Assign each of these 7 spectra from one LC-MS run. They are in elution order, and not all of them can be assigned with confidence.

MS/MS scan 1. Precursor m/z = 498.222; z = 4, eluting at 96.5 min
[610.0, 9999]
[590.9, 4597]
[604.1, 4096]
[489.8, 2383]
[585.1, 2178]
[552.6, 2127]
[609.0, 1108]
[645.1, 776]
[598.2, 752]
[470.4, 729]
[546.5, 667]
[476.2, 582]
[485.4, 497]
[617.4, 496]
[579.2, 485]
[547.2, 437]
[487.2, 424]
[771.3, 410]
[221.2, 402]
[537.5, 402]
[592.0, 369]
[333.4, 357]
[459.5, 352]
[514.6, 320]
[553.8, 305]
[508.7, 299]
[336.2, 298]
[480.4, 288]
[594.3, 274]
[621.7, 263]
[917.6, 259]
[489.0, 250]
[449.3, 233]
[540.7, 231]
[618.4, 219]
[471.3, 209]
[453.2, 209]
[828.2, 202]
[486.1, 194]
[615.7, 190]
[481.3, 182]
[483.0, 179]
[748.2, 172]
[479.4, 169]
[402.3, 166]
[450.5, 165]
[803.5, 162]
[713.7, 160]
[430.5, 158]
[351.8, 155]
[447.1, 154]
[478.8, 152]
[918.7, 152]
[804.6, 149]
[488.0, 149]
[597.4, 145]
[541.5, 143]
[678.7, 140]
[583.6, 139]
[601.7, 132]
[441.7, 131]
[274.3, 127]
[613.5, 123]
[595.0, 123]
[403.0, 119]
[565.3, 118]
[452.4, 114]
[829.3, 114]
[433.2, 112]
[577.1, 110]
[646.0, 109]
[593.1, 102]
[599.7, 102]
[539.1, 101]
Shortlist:
#1 YGDNNHSQGVN[+0.9840]WFHWK - low
#2 YGDNNHSQ[+0.9840]GVNWFHWK - very low
#3 YGDN[+0.9840]NHSQGVNWFHWK - very low
#4 YGDNN[+0.9840]HSQGVNWFHWK - very low
Explained peaks for the leading candidate: 610.0 is y15 3+, 590.9 is y14 3+, 552.6 is y13 3+, 470.4 is y3, 617.4 is y4, 221.2 is b2, 333.4 is y2, 336.2 is b3, 618.4 is y4 iso1, 471.3 is y3 iso1, 828.2 is y13 2+

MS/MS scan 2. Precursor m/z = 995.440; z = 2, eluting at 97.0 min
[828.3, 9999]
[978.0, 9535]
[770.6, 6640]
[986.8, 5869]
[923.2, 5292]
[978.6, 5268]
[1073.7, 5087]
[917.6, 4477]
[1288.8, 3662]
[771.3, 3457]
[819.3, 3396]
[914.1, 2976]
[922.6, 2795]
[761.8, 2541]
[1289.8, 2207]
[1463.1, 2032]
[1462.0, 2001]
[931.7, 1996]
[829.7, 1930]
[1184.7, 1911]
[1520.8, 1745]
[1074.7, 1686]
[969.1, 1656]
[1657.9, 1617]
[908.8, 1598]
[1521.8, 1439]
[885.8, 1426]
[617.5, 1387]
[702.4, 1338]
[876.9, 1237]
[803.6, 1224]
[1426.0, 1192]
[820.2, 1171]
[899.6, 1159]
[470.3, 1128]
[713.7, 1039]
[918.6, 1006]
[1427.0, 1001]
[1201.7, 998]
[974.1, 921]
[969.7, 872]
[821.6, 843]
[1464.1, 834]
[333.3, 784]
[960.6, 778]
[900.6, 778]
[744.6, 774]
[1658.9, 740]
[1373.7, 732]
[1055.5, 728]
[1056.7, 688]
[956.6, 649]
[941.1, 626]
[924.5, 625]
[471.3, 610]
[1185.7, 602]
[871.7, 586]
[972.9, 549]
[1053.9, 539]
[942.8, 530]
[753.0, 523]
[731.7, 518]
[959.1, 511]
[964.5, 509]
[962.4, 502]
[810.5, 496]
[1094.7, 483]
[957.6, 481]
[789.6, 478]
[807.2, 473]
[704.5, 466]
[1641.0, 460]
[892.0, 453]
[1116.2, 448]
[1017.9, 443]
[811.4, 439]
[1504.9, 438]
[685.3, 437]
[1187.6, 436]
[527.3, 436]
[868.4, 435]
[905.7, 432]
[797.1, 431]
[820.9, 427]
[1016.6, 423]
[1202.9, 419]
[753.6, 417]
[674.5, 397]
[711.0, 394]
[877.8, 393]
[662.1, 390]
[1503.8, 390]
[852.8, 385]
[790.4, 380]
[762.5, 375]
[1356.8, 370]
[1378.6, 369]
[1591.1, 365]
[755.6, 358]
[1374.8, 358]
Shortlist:
#1 YGDN[+0.9840]NHSQGVNWFHWK - moderate
#2 YGDNN[+0.9840]HSQGVNWFHWK - very low
Explained peaks for the leading candidate: 828.3 is y13 2+, 770.6 is y12 2+, 986.8 is precursor-H2O 2+, 1073.7 is y8, 917.6 is y6, 1288.8 is y10, 914.1 is y15 2+, 922.6 is b15 2+, 1289.8 is y10 iso1, 829.7 is b14 2+, 1184.7 is y9-NH3, 1520.8 is b13, 1074.7 is y8 iso1, 1657.9 is b14, 1521.8 is b13 iso1, 885.8 is y14 2+, 617.5 is y4, 702.4 is b6, 803.6 is y5, 1426.0 is y11, 899.6 is y6-H2O or b8-H2O, 470.3 is y3, 713.7 is y11 2+, 918.6 is y6 iso1, 1427.0 is y11 iso1, 1201.7 is y9, 333.3 is y2, 1658.9 is b14 iso1, 1373.7 is b12, 1055.5 is b10-H2O, 956.6 is b9-H2O, 1185.7 is y9-NH3 iso1, 789.6 is b7, 1504.9 is b13-NH3 iso1, 685.3 is b6-NH3, 1187.6 is b11, 1016.6 is y7, 674.5 is a6, 1503.8 is b13-NH3, 1374.8 is b12 iso1

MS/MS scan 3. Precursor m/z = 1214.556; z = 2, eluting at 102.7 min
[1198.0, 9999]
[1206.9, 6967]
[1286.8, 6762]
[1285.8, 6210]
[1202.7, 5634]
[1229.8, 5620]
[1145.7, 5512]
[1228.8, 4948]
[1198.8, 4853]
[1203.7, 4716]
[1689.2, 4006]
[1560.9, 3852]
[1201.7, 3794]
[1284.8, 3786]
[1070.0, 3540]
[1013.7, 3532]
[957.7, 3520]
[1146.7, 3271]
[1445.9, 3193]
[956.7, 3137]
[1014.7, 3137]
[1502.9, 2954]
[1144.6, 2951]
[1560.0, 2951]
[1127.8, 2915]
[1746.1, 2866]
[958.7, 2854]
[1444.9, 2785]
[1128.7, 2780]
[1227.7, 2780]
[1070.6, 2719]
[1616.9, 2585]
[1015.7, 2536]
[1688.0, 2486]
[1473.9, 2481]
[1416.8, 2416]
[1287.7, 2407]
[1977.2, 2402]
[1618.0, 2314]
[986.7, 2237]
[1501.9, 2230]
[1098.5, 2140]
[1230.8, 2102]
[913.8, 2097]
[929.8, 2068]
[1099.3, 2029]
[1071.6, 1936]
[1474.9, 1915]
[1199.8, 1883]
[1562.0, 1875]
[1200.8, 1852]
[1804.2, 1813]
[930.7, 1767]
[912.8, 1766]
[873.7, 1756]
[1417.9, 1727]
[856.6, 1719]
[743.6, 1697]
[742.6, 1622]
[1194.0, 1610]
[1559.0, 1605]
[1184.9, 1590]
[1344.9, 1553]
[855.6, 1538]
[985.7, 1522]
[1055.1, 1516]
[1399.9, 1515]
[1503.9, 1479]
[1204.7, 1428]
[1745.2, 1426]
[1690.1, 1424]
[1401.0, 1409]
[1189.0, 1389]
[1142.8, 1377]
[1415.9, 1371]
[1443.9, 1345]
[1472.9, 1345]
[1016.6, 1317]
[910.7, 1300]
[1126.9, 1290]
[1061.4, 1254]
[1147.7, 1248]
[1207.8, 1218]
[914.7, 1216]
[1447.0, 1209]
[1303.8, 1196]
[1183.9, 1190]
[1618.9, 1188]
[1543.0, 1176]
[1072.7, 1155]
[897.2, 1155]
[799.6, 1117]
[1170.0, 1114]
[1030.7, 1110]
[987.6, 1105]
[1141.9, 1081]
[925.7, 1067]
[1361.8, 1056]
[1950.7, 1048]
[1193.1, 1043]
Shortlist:
#1 [+57.0215]-SFSTFDKDTDSAITNC[+57.0215]ALSYK - very low
#2 SFSTFD[+57.0215]KDTDSAITNC[+57.0215]ALSYK - very low
Explained peaks for the leading candidate: 1201.7 is b10, 1070.0 is y9, 956.7 is y8, 1227.7 is y11, 1688.0 is b15, 742.6 is b6, 1559.0 is y14, 855.6 is y7, 985.7 is b8, 1142.8 is y20 2+, 1443.9 is y13, 1472.9 is b13

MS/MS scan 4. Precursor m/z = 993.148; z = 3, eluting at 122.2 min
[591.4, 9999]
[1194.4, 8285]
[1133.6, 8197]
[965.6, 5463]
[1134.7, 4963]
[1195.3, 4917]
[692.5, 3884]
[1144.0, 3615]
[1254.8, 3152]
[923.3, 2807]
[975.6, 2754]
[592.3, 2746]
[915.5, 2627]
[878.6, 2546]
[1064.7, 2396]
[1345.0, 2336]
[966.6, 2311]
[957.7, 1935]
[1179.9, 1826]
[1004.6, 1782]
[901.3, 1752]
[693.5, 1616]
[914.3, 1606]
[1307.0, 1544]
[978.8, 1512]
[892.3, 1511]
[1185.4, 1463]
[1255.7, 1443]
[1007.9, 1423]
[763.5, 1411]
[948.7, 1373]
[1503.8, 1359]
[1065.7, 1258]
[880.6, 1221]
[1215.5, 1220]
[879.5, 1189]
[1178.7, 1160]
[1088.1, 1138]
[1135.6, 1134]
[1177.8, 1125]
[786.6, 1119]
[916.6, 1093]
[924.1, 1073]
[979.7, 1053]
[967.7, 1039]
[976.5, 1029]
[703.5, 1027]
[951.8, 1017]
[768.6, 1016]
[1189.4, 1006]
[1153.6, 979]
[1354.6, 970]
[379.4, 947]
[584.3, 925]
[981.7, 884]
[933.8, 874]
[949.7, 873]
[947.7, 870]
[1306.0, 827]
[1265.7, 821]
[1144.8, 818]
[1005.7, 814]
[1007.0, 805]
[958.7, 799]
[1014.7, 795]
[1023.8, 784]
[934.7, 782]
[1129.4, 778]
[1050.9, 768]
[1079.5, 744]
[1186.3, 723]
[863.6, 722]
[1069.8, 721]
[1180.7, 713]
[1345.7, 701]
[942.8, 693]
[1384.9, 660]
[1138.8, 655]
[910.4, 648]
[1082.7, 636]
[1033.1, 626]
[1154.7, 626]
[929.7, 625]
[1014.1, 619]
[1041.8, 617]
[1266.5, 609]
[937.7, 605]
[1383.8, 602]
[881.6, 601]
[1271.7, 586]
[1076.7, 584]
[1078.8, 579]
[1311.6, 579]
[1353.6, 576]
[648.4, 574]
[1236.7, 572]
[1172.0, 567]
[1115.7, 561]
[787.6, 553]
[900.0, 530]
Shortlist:
#1 [+57.0215]-TISATATTEAEPEVDNLLVSDATPDGFR - very low
Explained peaks: 591.4 is y5, 1194.4 is b23 2+, 1133.6 is b11, 965.6 is y9, 1134.7 is b11 iso1, 692.5 is y6, 1144.0 is b22 2+, 923.3 is y17 2+, 592.3 is y5 iso1, 915.5 is b9-H2O, 878.6 is y8, 1064.7 is y10, 966.6 is y9 iso1, 957.7 is b18 2+, 1179.9 is y22-H2O 2+, 1004.6 is b10, 901.3 is b17 2+, 693.5 is y6 iso1, 1185.4 is b23-H2O 2+, 763.5 is y7, 948.7 is b18-H2O 2+, 1065.7 is y10 iso1, 879.5 is y8 iso1, 1177.8 is y11, 786.6 is b8-H2O, 916.6 is b9-H2O iso1, 703.5 is b7, 379.4 is y3, 584.3 is b6-H2O, 1005.7 is b10 iso1, 1050.9 is b20 2+, 1014.1 is y19-H2O 2+, 1115.7 is b11-H2O

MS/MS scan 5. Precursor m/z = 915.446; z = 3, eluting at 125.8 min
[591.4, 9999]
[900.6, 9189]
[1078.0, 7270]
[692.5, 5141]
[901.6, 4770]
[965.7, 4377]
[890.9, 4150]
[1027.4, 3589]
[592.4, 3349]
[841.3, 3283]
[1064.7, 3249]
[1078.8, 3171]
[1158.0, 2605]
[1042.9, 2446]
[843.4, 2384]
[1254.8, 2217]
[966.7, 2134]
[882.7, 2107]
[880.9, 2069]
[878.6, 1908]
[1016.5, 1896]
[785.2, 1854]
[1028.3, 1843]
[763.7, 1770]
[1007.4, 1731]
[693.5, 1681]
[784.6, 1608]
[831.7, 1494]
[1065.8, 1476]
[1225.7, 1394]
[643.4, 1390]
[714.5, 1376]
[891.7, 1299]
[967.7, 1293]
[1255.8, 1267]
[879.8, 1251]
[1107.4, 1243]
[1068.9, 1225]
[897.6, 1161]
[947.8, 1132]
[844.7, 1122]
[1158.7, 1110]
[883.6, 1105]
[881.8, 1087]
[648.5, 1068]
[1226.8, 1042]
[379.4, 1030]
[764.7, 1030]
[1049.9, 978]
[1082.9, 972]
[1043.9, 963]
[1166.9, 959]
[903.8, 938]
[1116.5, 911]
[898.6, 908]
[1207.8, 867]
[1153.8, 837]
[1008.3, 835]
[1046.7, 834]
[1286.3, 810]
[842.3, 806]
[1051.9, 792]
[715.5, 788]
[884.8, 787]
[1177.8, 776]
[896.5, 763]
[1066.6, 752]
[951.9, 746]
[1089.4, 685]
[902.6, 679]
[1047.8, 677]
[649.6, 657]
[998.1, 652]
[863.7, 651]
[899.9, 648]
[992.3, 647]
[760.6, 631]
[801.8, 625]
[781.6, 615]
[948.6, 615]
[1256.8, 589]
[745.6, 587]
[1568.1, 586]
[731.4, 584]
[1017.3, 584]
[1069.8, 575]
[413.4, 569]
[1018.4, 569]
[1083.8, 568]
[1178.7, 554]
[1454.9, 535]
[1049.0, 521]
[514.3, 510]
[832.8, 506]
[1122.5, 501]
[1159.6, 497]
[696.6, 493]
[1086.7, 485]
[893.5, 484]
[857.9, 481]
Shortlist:
#1 AEIVTEAE[+57.0215]PEVDNLLVSDATPDGFR - very low
#2 AEIVTEAEPE[+57.0215]VDNLLVSDATPDGFR - very low
Explained peaks for the leading candidate: 591.4 is y5, 900.6 is b8, 1078.0 is b20 2+, 692.5 is y6, 901.6 is b8 iso1, 965.7 is y9, 890.9 is b16 2+, 1027.4 is b19 2+, 592.4 is y5 iso1, 841.3 is b15 2+, 1064.7 is y10, 966.7 is y9 iso1, 878.6 is y8, 1016.5 is y18 2+, 763.7 is y7, 693.5 is y6 iso1, 784.6 is b14 2+, 1065.8 is y10 iso1, 1225.7 is b11, 643.4 is b6, 714.5 is b7, 879.8 is y8 iso1, 1068.9 is b20-H2O 2+, 1226.8 is b11 iso1, 379.4 is y3, 764.7 is y7 iso1, 1166.9 is y21 2+, 1116.5 is y20 2+, 1046.7 is y10-H2O, 1051.9 is y19 2+, 715.5 is b7 iso1, 1177.8 is y11, 1047.8 is y10-H2O iso1, 760.6 is y14 2+, 745.6 is y7-H2O, 1568.1 is b14, 413.4 is b4, 1178.7 is y11 iso1, 1454.9 is b13, 514.3 is b5, 696.6 is b7-H2O

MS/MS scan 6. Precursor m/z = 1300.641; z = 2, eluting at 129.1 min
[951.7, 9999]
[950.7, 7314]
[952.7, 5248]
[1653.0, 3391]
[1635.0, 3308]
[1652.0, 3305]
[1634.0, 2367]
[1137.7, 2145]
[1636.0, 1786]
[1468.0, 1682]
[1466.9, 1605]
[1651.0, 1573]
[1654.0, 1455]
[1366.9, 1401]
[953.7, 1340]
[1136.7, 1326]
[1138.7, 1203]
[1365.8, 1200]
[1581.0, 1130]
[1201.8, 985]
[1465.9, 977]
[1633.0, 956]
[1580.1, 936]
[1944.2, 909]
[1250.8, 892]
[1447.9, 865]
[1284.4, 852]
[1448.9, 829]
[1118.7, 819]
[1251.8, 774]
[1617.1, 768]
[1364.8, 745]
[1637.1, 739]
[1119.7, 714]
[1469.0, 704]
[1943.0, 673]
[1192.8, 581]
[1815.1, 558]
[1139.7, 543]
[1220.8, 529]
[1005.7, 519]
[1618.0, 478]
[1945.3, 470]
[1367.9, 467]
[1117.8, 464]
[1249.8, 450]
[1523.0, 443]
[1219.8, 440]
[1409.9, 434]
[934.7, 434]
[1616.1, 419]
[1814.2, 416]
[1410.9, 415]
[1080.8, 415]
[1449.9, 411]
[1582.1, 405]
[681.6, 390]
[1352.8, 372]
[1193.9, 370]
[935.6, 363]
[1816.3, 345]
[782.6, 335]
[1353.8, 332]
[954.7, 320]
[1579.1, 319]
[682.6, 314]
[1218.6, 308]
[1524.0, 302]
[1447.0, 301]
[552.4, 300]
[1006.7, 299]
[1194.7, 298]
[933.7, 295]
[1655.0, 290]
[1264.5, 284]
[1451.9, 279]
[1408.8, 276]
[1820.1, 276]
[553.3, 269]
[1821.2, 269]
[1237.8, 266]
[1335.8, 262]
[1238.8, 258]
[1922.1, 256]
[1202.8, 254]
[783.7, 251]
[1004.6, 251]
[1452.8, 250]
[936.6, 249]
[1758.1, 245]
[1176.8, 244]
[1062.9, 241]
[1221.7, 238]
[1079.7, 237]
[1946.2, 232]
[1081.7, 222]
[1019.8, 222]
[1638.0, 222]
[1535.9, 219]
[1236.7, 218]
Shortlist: no reliable match

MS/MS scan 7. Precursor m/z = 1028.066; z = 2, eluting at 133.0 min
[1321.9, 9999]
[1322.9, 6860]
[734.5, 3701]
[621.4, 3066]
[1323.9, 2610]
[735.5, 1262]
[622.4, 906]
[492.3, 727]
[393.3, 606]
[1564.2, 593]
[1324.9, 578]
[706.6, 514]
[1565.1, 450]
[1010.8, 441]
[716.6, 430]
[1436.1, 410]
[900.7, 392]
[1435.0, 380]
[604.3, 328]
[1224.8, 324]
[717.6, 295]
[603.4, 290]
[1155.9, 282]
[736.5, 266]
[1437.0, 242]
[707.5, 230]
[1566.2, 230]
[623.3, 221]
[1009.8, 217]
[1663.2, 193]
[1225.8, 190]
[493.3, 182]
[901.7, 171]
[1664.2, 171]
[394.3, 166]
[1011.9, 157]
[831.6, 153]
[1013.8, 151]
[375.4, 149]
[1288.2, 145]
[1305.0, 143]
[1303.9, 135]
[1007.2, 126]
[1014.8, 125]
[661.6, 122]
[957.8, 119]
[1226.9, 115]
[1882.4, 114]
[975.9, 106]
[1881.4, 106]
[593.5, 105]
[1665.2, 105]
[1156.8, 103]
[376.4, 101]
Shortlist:
#1 [+27.9949]-NHLVEIPPNLPSSLVELR - high
Molecular formula: C92H151N25O28
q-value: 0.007
Explained peaks: 1321.9 is y12, 1322.9 is y12 iso1, 734.5 is b6, 621.4 is b5, 735.5 is b6 iso1, 622.4 is b5 iso1, 492.3 is b4, 393.3 is b3, 1564.2 is y14, 706.6 is a6, 1565.1 is y14 iso1, 1436.1 is y13 iso1, 900.7 is y8, 1435.0 is y13, 604.3 is b5-NH3, 603.4 is b5-H2O, 1155.9 is b10, 493.3 is b4 iso1, 901.7 is y8 iso1, 394.3 is b3 iso1, 831.6 is b7, 1303.9 is y12-H2O, 1156.8 is b10 iso1

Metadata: Organism: Homo sapiens. Experimental condition: material: carotid atherosclerotic plaque tissue; clinical group: carotid atherosclerosis; method: SDS-PAGE in-gel tryptic digest, label-free LC-MS/MS; fraction: gel band 1. Cleaved with trypsin. The method of fragmentation was CID. Low-resolution MS/MS; allow 0.5 m/z on fragment masses.